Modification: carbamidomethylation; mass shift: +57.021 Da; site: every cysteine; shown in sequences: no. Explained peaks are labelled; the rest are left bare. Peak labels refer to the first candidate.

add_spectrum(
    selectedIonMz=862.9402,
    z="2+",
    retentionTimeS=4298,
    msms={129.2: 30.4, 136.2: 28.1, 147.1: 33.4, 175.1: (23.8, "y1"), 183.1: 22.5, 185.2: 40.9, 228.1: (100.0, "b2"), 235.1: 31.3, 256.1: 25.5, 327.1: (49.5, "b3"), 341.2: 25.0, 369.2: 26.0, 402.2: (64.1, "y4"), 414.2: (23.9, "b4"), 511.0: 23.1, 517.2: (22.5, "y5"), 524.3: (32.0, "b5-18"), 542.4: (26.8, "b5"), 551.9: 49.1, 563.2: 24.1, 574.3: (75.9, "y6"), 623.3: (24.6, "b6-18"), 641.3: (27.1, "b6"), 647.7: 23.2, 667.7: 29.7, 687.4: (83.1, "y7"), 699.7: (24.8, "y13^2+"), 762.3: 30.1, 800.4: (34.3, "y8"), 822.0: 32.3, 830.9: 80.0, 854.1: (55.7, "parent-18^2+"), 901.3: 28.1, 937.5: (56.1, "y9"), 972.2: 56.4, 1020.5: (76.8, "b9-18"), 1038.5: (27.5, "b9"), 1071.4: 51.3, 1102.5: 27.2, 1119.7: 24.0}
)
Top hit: [Acetyl]-ANVSQVM[Oxidation]HIIGDVAGR - probable, 90%
Molecular formula: C72H121N23O24S; Precursor error: -1.0 ppm; Intensity explained: 53%; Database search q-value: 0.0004; Stretches of unproven order: A1-N2, V13-G15

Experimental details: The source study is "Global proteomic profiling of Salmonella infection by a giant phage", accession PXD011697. Taxon: Salmonella phage SPN3US. The proteins were cleaved with trypsin. Run on Orbitrap Fusion Lumos. Fragments were measured at unit resolution, so match them within 0.5 m/z.